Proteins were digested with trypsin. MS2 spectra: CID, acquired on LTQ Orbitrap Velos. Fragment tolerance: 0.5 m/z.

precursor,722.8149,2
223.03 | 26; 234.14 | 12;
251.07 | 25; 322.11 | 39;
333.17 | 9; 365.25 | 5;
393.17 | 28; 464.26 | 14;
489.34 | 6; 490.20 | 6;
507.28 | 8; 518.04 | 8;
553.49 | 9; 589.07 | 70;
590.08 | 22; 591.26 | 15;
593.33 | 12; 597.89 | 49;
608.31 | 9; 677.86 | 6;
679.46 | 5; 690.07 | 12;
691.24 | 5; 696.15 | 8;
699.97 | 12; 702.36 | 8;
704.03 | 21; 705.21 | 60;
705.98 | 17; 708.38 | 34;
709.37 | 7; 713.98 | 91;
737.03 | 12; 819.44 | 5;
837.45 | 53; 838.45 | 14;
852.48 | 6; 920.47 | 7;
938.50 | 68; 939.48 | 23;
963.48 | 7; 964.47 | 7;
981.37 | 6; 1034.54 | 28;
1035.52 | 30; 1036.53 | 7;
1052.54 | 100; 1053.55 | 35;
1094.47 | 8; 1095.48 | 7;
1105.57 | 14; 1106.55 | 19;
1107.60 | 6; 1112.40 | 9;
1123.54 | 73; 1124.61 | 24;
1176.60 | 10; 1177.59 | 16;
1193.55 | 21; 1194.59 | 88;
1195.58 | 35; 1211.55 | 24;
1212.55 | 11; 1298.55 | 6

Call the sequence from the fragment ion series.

For the precursor at m/z 722.8149 in charge state 2+, the neutral mass is 1443.615 Da.

The y ladder begins at 19.018 (water plus a proton) and is read from the C-terminus:
y2 234.14: +215.12 = a gap (could be K/Q + S, or N + T, in either order)
y3 333.17: +99.03 = V
y4 464.26: +131.09 = M
y5 593.33: +129.07 = E
y6 708.38: +115.05 = D
y7 837.45: +129.07 = E
y8 938.50: +101.05 = T
y9 1052.54: +114.04 = N
y10 1123.54: +71.00 = A
y11 1194.59: +71.05 = A
Remainder from the last y ion to MH+: 250.03 = a gap (could be C + F, or C + M(+15.99), or H + L/I, or S + Y, in either order)

From the N-terminus, the b series, with one proton (1.007) as its origin:
b2 251.07: +250.06 = a gap (could be C + F, or C + M(+15.99), or H + L/I, or S + Y, in either order)
b3 322.11: +71.04 = A
b4 393.17: +71.06 = A
b5 507.28: +114.11 = N
b6 608.31: +101.03 = T
b8 852.48: +244.17 = a gap (could be D + E, or F + P, or L/I + M, or M(+15.99) + P, in either order)
b9 981.37: +128.89 = E
b10 1112.40: +131.03 = M
b11 1211.55: +99.15 = V
b12 1298.55: +87.00 = S
From the end of the b ladder to the whole peptide (MH+, less water): 128.06 = K/Q

From these steps alone: {250.06}AANTEDEMVS(K/Q).

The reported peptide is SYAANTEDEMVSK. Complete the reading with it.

- SY: calculated 250.095, observed 250.06
Total: 1443.619 Da calculated, 1443.615 Da from the precursor.

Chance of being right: 0.99
Marked peaks: 234.14 [y2] | 333.17 [y3] | 464.26 [y4] | 593.33 [y5] | 708.38 [y6] | 837.45 [y7] | 938.50 [y8] | 1052.54 [y9] | 1123.54 [y10] | 1194.59 [y11] | 597.89 [y11 2+] | 679.46 [y12 2+] | 251.07 [b2] | 322.11 [b3] | 393.17 [b4] | 507.28 [b5] | 608.31 [b6] | 852.48 [b8] | 981.37 [b9] | 1112.40 [b10] | 1211.55 [b11] | 1298.55 [b12] | 819.44 [y7-H2O] | 920.47 [y8-H2O] | 1034.54 [y9-H2O] | 1035.52 [y9-NH3] | 1105.57 [y10-H2O] | 1106.55 [y10-NH3] | 553.49 [y10-H2O 2+] | 1176.60 [y11-H2O] | 1177.59 [y11-NH3] | 489.34 [b5-H2O] | 963.48 [b9-H2O] | 964.47 [b9-NH3] | 1094.47 [b10-H2O] | 1193.55 [b11-H2O] | 223.03 [a2] | 365.25 [a4] | 713.98 [p-H2O 2+] | 838.45 [y7 13C] | 939.48 [y8 13C] | 1036.53 [y9-NH3 13C] | 1053.55 [y9 13C] | 1107.60 [y10-NH3 13C] | 1124.61 [y10 13C] | 1195.58 [y11 13C] | 1212.55 [b11 13C]